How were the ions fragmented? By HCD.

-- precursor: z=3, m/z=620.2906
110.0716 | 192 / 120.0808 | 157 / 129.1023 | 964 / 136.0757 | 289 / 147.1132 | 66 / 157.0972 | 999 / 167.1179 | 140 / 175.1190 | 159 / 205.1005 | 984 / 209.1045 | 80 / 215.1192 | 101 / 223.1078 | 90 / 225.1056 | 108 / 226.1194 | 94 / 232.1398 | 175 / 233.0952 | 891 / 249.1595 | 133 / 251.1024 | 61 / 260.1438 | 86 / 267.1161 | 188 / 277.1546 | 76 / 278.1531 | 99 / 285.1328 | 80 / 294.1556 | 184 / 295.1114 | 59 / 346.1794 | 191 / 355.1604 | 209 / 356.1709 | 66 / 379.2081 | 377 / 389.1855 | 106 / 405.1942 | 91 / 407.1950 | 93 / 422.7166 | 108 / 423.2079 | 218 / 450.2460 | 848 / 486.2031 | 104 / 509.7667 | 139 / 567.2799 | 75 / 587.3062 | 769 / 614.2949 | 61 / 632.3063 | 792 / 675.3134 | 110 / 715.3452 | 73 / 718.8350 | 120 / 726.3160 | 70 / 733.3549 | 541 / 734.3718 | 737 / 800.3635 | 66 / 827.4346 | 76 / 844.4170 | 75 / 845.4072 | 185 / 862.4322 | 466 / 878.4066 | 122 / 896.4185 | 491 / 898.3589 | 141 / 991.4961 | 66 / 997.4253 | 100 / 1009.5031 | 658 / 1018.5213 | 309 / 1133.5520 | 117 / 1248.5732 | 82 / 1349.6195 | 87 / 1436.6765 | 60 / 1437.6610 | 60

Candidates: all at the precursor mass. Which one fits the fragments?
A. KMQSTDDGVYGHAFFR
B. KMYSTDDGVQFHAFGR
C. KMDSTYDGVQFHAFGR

Answer: B
b and y ion matches: 4 for A, 23 for B and 17 for C.

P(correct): 99%
Explained peaks: 110.0716 is H immonium | 120.0808 is F immonium | 129.1023 is internal-GV-CO | 136.0757 is Y immonium | 157.0972 is internal-GV | 175.1190 is y1 | 209.1045 is internal-HA | 223.1078 is internal-YS-CO | 232.1398 is y2 | 251.1024 is internal-YS | 260.1438 is b2 | 267.1161 is internal-MY-CO | 285.1328 is internal-FH | 294.1556 is y5++ | 295.1114 is internal-MY | 356.1709 is internal-FHA | 379.2081 is y3 | 405.1942 is b3-H2O | 423.2079 is b3 | 450.2460 is y4 | 509.7667 is y9++ | 567.2799 is y10++ | 587.3062 is y5 | 614.2949 is p-H2O+++ | 675.3134 is y12++ | 718.8350 is y13++ | 726.3160 is b6 | 734.3718 is y6 | 800.3635 is y14++ | 845.4072 is y7-NH3 | 862.4322 is y7 | 898.3589 is b8 | 997.4253 is b9 | 1018.5213 is y9 | 1133.5520 is y10 | 1248.5732 is y11 | 1349.6195 is y12 | 1436.6765 is y13